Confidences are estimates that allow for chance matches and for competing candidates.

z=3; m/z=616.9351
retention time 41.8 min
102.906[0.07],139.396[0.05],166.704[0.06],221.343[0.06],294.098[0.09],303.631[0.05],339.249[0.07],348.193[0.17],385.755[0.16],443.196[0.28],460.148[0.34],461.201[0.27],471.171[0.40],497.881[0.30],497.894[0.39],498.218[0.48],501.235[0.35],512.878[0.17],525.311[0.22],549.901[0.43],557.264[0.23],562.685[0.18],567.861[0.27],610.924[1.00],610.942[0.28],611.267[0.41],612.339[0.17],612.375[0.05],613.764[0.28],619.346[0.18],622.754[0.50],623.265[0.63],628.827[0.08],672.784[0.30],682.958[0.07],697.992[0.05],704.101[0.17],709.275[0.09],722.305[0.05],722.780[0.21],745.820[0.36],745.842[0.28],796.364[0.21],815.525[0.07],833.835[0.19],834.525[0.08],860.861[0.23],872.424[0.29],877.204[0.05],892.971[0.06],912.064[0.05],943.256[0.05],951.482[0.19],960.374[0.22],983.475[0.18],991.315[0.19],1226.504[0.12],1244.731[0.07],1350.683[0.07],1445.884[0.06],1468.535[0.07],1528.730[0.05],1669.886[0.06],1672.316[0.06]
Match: QETFVY(ph)EMESHAIGK (99%)
Modifications: phosphorylation on Y6
Molecular formula: C78H118N19O29PS
Calculated monoisotopic mass: 1847.7801 Da
Mass error: +1.8 ppm
Matched intensity: 24%
Bond coverage: 7 of 14
From protein: snRNA-activating protein complex subunit 3 (SNAPC3, Q92966)
Explained peaks: 610.924 precursor-H2O^3+, 622.754 y10^2+, 745.820 y12^2+, 501.235 y9^2+, 872.424 y8, 860.861 y14^2+, 525.311 y5, 612.339 y6

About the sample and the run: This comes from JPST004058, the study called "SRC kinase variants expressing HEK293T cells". Sample species: Homo sapiens. Experimental condition: strain: HEK293T; material: cell lysate; extract: TiO2 phosphopeptide enrichment. Enzyme used for proteolysis: trypsin.